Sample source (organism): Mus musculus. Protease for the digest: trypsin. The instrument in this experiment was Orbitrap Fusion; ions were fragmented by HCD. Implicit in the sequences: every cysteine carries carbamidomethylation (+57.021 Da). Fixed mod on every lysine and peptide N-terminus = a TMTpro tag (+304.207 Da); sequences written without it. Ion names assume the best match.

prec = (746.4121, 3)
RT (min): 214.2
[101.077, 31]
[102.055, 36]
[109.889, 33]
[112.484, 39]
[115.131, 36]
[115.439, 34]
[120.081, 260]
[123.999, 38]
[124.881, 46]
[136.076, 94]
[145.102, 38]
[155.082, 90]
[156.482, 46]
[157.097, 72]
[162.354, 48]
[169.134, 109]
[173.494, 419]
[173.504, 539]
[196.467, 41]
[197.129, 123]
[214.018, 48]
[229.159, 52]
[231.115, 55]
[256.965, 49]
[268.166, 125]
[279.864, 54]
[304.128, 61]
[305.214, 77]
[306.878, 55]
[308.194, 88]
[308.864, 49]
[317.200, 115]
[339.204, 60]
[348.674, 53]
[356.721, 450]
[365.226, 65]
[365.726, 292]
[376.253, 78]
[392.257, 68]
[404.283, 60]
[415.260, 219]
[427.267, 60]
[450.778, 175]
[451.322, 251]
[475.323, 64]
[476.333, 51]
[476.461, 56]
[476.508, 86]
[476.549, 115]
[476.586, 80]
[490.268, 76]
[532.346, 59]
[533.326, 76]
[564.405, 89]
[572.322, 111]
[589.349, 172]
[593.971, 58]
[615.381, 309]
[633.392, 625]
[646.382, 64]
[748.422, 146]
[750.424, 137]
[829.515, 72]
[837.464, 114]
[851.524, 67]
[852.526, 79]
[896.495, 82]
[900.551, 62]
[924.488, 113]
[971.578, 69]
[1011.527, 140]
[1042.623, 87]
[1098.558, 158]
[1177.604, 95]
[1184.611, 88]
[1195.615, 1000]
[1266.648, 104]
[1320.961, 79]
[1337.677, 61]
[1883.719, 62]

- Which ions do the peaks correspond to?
  120.081 -> imm. F, 268.166 -> int(PVA), 305.214 -> whole tag, 339.204 -> int(PVAA), 376.253 -> b1, 475.323 -> b2, 532.346 -> b3, 572.322 -> y5-NH3, 589.349 -> y5, 615.381 -> b4-H2O, 633.392 -> b4, 829.515 -> b6, 837.464 -> y7, 900.551 -> b7, 924.488 -> y8, 971.578 -> b8, 1011.527 -> y9, 1042.623 -> b9, 1098.558 -> y10, 1177.604 -> y11-H2O, 1195.615 -> y11, 1266.648 -> y12, 1337.677 -> y13

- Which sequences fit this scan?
  AVGTPVAAAPSSSFTPGFLR (99%)